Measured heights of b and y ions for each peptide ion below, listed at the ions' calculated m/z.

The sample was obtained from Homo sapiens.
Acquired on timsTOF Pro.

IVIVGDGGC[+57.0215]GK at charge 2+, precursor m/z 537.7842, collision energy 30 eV
```text
peak_mz=364.1649 I=57 ann=y3
peak_mz=421.1864 I=32 ann=y4
peak_mz=478.2079 I=41 ann=y5
peak_mz=593.2348 I=36 ann=y6
peak_mz=650.2562 I=60 ann=y7
peak_mz=749.3246 I=100 ann=y8
peak_mz=862.4088 I=87 ann=y9
peak_mz=961.4772 I=55 ann=y10
```

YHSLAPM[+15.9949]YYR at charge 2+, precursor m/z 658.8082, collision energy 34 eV
```text
peak_mz=301.1295 I=67 ann=b2
peak_mz=388.1616 I=100 ann=b3
peak_mz=501.2456 I=77 ann=y3
peak_mz=572.2827 I=71 ann=b5
peak_mz=745.3338 I=19 ann=y5
peak_mz=816.3709 I=45 ann=y6
peak_mz=929.4550 I=56 ann=y7
peak_mz=1016.4870 I=71 ann=y8
```

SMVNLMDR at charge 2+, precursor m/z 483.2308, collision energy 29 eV
```text
peak_mz=318.1482 I=13 ann=b3
peak_mz=421.1864 I=17 ann=y3
peak_mz=432.1911 I=12 ann=b4
peak_mz=534.2704 I=22 ann=y4
peak_mz=545.2752 I=6 ann=b5
peak_mz=648.3134 I=100 ann=y5
peak_mz=747.3818 I=99 ann=y6
peak_mz=878.4222 I=11 ann=y7
```

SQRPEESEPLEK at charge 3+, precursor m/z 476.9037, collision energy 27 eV
```text
peak_mz=276.1554 I=83 ann=y2
peak_mz=372.1990 I=92 ann=b3
peak_mz=389.2395 I=49 ann=y3
peak_mz=407.6881 I=55 ann=b7++
peak_mz=486.2922 I=100 ann=y4
peak_mz=598.2944 I=70 ann=b5
peak_mz=607.3066 I=99 ann=y10++
peak_mz=671.3359 I=64 ann=y11++
peak_mz=702.3668 I=40 ann=y6
peak_mz=727.3369 I=34 ann=b6
peak_mz=814.3690 I=57 ann=b7
peak_mz=831.4094 I=61 ann=y7
peak_mz=943.4116 I=55 ann=b8
```

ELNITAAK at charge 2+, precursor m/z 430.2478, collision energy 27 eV
```text
peak_mz=218.1499 I=100 ann=y2
peak_mz=243.1339 I=26 ann=b2
peak_mz=289.1870 I=45 ann=y3
peak_mz=390.2347 I=37 ann=y4
peak_mz=503.3188 I=28 ann=y5
peak_mz=617.3617 I=98 ann=y6
peak_mz=730.4457 I=46 ann=y7
```

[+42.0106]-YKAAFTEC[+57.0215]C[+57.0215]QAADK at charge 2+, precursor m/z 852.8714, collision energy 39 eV
```text
peak_mz=262.1397 I=91 ann=y2
peak_mz=333.1768 I=51 ann=y3
peak_mz=334.1761 I=100 ann=b2
peak_mz=404.2140 I=38 ann=y4
peak_mz=405.2133 I=61 ann=b3
peak_mz=476.2504 I=86 ann=b4
peak_mz=532.2726 I=23 ann=y5
peak_mz=623.3188 I=24 ann=b5
peak_mz=692.3032 I=53 ann=y6
peak_mz=724.3665 I=17 ann=b6
peak_mz=852.3339 I=71 ann=y7
peak_mz=853.4091 I=61 ann=b7
peak_mz=981.3765 I=42 ann=y8
peak_mz=1082.4241 I=33 ann=y9
peak_mz=1229.4926 I=35 ann=y10
peak_mz=1300.5297 I=49 ann=y11
peak_mz=1371.5668 I=36 ann=y12
peak_mz=1372.5660 I=7 ann=b11
```

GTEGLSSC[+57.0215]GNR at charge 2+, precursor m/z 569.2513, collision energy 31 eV
```text
peak_mz=593.2460 I=100 ann=y5
peak_mz=680.2781 I=61 ann=y6
peak_mz=793.3621 I=44 ann=y7
peak_mz=850.3836 I=33 ann=y8
peak_mz=979.4261 I=16 ann=y9
```

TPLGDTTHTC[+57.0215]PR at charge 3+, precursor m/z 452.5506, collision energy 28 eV
```text
peak_mz=272.1717 I=17 ann=y2
peak_mz=312.1918 I=6 ann=b3
peak_mz=335.6581 I=17 ann=y5++
peak_mz=369.2133 I=8 ann=b4
peak_mz=386.1819 I=17 ann=y6++
peak_mz=412.2009 I=8 ann=b8++
peak_mz=432.2024 I=41 ann=y3
peak_mz=436.7058 I=15 ann=y7++
peak_mz=484.2402 I=2 ann=b5
peak_mz=494.2193 I=25 ann=y8++
peak_mz=522.7300 I=36 ann=y9++
peak_mz=533.2501 I=19 ann=y4
peak_mz=579.2720 I=35 ann=y10++
peak_mz=585.2878 I=13 ann=b6
peak_mz=627.7984 I=23 ann=y11++
peak_mz=670.3090 I=100 ann=y5
peak_mz=686.3356 I=1 ann=b7
peak_mz=771.3566 I=52 ann=y6
peak_mz=823.3945 I=4 ann=b8
peak_mz=872.4043 I=26 ann=y7
peak_mz=987.4313 I=8 ann=y8
peak_mz=1044.4528 I=34 ann=y9
peak_mz=1157.5367 I=5 ann=y10
```